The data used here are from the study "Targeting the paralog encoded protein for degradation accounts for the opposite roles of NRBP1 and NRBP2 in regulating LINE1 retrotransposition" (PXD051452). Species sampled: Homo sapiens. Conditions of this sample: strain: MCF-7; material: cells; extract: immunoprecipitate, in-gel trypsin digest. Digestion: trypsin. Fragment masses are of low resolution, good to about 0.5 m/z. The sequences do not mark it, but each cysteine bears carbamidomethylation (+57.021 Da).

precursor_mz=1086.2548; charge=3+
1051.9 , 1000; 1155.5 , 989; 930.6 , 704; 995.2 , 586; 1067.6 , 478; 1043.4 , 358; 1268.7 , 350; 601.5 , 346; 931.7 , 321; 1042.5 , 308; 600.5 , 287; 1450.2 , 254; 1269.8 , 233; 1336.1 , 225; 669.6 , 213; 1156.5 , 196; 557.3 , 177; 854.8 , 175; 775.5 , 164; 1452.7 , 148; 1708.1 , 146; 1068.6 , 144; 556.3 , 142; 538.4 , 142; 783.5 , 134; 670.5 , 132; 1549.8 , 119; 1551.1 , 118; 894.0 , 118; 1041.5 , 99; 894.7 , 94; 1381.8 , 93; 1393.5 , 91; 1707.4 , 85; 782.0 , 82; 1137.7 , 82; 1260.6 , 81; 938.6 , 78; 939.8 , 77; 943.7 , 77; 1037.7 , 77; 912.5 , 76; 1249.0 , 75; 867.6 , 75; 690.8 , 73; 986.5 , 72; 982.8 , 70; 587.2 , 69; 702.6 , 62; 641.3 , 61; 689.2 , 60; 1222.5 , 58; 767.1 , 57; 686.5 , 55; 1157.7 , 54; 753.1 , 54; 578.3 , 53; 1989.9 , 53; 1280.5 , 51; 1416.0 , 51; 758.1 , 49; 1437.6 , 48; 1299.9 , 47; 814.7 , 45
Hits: none found
Observed mass: 3255.743 Da